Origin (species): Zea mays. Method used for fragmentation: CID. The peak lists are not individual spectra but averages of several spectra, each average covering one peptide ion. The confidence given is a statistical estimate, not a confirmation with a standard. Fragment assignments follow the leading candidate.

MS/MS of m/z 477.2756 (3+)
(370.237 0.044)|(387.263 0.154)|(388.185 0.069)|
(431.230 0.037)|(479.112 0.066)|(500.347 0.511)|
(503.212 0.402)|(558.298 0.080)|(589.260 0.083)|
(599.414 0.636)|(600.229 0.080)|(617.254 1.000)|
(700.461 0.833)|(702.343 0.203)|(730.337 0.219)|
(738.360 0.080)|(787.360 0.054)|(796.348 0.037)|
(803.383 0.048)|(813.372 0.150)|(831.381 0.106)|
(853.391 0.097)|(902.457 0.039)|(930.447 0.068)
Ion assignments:
370.237 → y3-NH3+
387.263 → y3+
388.185 → b4+
500.347 → y4+
503.212 → b5+
589.260 → a6+
599.414 → y5+
600.229 → b6-NH3+
617.254 → b6+
700.461 → y6+
702.343 → a7+
730.337 → b7+
803.383 → a8+
813.372 → b8-H2O+
831.381 → b8+
902.457 → a9+
930.447 → b9+
Sequence: RGSSDNITVIIVR
Conf.: confident, 99%
Formula: C60H108N20O20
Calculated monoisotopic mass: 1428.8049 Da